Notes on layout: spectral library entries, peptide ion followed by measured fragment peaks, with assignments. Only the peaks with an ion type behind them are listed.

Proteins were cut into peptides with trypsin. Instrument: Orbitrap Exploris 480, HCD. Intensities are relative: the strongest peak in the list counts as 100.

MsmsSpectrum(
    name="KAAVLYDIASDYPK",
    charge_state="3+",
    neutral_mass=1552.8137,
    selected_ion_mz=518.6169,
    mass=np.array([136.08, 761.42, 680.33, 244.17, 483.33, 609.29, 370.25, 129.10, 646.40, 279.10, 407.23, 908.44, 201.12, 793.41, 226.16, 522.26, 662.32, 147.11, 392.18, 874.51, 157.14, 185.13, 261.13, 229.12]),
    relInt=np.array([100, 96, 93, 70, 60, 58, 21, 20, 19, 18, 16, 15, 15, 15, 13, 12, 11, 11, 10, 8, 8, 7, 6, 6]),
    annotation=["imm(Y)", "b7", "y6", "y2", "b5", "y5", "b4", "y1-H2O", "b6", "int. YD", "y3", "y8", "int. DI-CO", "y7", "y2-H2O", "y4", "y6-H2O", "y1", "int. LYD", "b8", "int. IA-CO", "int. IA", "int. YP", "int. DI"]
)
Posterior probability: 99%

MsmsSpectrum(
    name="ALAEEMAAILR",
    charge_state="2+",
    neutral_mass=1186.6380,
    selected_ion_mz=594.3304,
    mass=np.array([1003.52, 157.13, 803.46, 674.40, 185.13, 543.36, 175.12, 932.50]),
    relInt=np.array([100, 86, 54, 50, 50, 35, 27, 27]),
    annotation=["y9", "a2", "y7", "y6", "b2", "y5", "y1", "y8"]
)
Posterior probability: 99%

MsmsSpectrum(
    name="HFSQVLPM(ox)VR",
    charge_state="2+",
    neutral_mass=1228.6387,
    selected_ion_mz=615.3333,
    mass=np.array([110.07, 285.14, 881.52, 257.14, 945.53, 1028.60, 583.33, 1092.60, 175.12, 120.08, 518.28, 606.32, 606.82, 599.29, 730.44, 104.05, 571.31]),
    relInt=np.array([100, 88, 77, 73, 53, 38, 35, 25, 24, 19, 18, 17, 17, 16, 15, 14, 12]),
    annotation=["imm(H)", "b2", "y8-CH4SO", "a2", "y8", "y9-CH4SO", "precursor-CH4SO++", "y9", "y1", "imm(F)", "y4", "precursor-H2O++", "precursor-NH3++", "b5", "y6", "imm(M)", "a5"]
)
Posterior probability: 99%

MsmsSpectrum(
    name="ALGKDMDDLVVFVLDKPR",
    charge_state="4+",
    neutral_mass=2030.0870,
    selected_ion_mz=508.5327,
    mass=np.array([157.13, 628.38, 727.45, 120.08, 487.30, 437.76, 515.30, 846.37, 400.27, 219.15, 536.83, 247.15, 185.13, 364.23, 186.12, 171.15, 314.70, 959.46, 272.17, 616.33, 346.22, 199.15, 831.44]),
    relInt=np.array([100, 78, 70, 57, 52, 44, 43, 40, 39, 35, 34, 25, 25, 24, 23, 18, 16, 16, 15, 13, 13, 7, 6]),
    annotation=["a2", "y5", "y6", "imm(F)", "y8++", "y7++", "y4", "b8", "y3", "int. VF-CO", "y9++", "int. VF", "b2", "y6++", "int. GK", "int. VV-CO", "y5++", "b9", "y2", "y16+++", "int. VVF", "int. VV", "y14++"]
)
Posterior probability: 99%

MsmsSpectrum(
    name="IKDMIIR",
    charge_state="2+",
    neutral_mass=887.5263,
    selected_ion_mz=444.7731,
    mass=np.array([647.36, 388.23, 775.45, 532.33, 175.12, 379.72, 242.19, 401.29, 101.11, 288.21, 360.16, 271.18]),
    relInt=np.array([100, 29, 26, 20, 10, 8, 6, 5, 3, 2, 2, 2]),
    annotation=["y5", "y6++", "y6", "y4", "y1", "y6-NH3++", "b2", "y3", "imm(K)", "y2", "int. DMI", "y2-NH3"]
)
Posterior probability: 90%
Not ruled out: LKDMIIR - 5%